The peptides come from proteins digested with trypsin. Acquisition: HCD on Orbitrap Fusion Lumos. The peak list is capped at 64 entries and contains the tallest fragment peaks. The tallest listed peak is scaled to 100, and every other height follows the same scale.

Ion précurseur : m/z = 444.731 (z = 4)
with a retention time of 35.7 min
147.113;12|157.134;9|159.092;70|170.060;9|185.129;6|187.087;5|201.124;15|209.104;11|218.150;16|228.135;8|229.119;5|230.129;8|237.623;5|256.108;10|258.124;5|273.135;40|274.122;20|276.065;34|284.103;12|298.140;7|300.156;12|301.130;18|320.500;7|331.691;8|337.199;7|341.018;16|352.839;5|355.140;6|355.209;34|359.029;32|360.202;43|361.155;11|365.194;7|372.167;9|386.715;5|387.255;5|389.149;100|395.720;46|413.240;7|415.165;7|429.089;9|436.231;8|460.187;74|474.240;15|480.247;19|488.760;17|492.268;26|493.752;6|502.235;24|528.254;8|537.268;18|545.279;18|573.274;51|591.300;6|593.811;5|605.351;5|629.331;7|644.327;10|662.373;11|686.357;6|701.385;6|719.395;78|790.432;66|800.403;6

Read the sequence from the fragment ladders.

The precursor, m/z 444.731 with charge state 4+, has neutral mass 1774.895 Da.

Beginning at water plus a proton (19.018), read the y ions from the C-terminus:
y1 147.113: +128.095 = K
y2 218.150: +71.037 = A
y3 355.209: +137.059 = H
y4 492.268: +137.059 = H
y5 605.351: +113.083 = L/I
y6 662.373: +57.022 = G
y7 719.395: +57.022 = G
y8 790.432: +71.037 = A
Step from the last y ion to MH+: 985.47 = a gap (residues unknown)

b series (read from the N-terminus; start 1.007, a proton):
b2 274.122: +273.115 = possibly C(+57.02) + L/I, or S + W
b3 389.149: +115.027 = D
b4 502.235: +113.086 = L/I
b5 573.274: +71.039 = A
b6 686.357: +113.083 = L/I
b7 800.403: +114.046 = N

From b 800.403, y 790.432 and the neutral mass: 186.07 = W

Partial sequence: <gap 273.115>DLALNWAGGLHHAK. Mass does not tell L from I, so L stands for either.

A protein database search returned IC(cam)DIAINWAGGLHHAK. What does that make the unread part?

273.115 Da is IC(cam), whose residues add up to 273.115.
The peptide's calculated mass is 1774.894 Da.

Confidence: 99%
Peaks accounted for:
y1	147.113
int(IA-CO)	157.134
imm W	159.092
int(IA)	185.129
y2-NH3	201.124
int(HA)	209.104
y2	218.150
int(IN)	228.135
int(DI)	229.119
int(WA-CO)	230.129
b2-H2O	256.108
int(WA)	258.124
int(NW-CO)	273.135
b2	274.122
int(C(cam)D)	276.065
int(DIA)	300.156
int(NW)	301.130
y6++	331.691
y3-H2O	337.199
y3	355.209
y7++	360.202
a3	361.155
int(GGLH)	365.194
int(NWA)	372.167
b3	389.149
y8++	395.720
int(DIAI)	413.240
int(C(cam)DIA)	460.187
a4	474.240
y9-NH3++	480.247
y9++	488.760
y4	492.268
b4	502.235
y10-NH3++	537.268
a5	545.279
b5	573.274
y11-NH3++	593.811
y5	605.351
y12-NH3++	629.331
y6	662.373
b6	686.357
y7	719.395
y8	790.432
b7	800.403